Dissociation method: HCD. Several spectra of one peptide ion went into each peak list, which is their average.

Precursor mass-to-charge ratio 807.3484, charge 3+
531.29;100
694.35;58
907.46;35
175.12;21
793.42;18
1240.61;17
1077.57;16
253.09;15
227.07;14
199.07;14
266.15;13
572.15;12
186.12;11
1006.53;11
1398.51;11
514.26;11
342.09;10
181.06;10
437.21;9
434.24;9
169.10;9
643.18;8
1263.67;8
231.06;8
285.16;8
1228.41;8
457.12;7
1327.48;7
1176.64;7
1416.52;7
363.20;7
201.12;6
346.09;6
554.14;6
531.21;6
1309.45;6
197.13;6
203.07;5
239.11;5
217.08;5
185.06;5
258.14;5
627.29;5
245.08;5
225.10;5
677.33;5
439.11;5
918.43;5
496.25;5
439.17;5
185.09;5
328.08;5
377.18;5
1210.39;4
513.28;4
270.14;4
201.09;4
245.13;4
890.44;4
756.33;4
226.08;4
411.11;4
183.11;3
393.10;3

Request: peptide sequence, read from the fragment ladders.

With a charge of 3+, the precursor at m/z 807.3484 amounts to 2419.023 Da as a neutral molecule.

y series, read from the C-terminus, beginning at water plus a proton (19.018):
y1 175.12: +156.10 = R
y3 363.20: +188.08 = a gap consistent with G + M, or S + T
y4 434.24: +71.04 = A
y5 531.29: +97.05 = P
y6 694.35: +163.06 = Y
y7 793.42: +99.07 = V
y8 907.46: +114.04 = N
y9 1006.53: +99.07 = V
y10 1077.57: +71.04 = A
y11 1176.64: +99.07 = V
y12 1263.67: +87.03 = S
From the final y ion to the full peptide (MH+): 1156.36 = unidentified residues

b series, read from the N-terminus, beginning at a proton (1.007):
b? 227.07: +226.06 = unidentified residues
b? 342.09: +115.02 = D
b? 457.12: +115.03 = D
b? 572.15: +115.03 = D
b? 643.18: +71.03 = A

From b 643.18, y 1263.67 and the neutral mass: 514.19 = unidentified residues

Together the steps give <226.06>DDDA<514.19>SVAVNVYPA<188.08>R, with each open stretch written as its mass.

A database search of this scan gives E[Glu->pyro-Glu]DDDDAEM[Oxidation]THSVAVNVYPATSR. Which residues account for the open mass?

E[Glu->pyro-Glu]D accounts for the 226.06 gap (calc. 226.059).
EM[Oxidation]TH accounts for the 514.19 gap (calc. 514.185).
TS accounts for the 188.08 gap (calc. 188.080).
Calculated mass 2419.023 Da; observed 2419.023 Da.

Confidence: 99%
Peak labels: 169.10 PA internal | 175.12 y1 | 199.07 a2 | 201.09 AE internal | 203.07 DD-CO internal | 225.10 HS internal | 227.07 b2 | 231.06 DD internal | 239.11 TH internal | 245.13 y2-NH3 | 258.14 SVA internal | 266.15 y5 2+ | 270.14 PAT internal | 285.16 AVN internal | 342.09 b3 | 346.09 DDD internal | 363.20 y3 | 377.18 NVY internal | 434.24 y4 | 439.11 b4-H2O | 457.12 b4 | 513.28 y5-H2O | 514.26 y5-NH3 | 531.29 y5 | 554.14 b5-H2O | 572.15 b5 | 643.18 b6 | 677.33 y6-NH3 | 694.35 y6 | 793.42 y7 | 890.44 y8-NH3 | 907.46 y8 | 1006.53 y9 | 1077.57 y10 | 1176.64 y11 | 1263.67 y12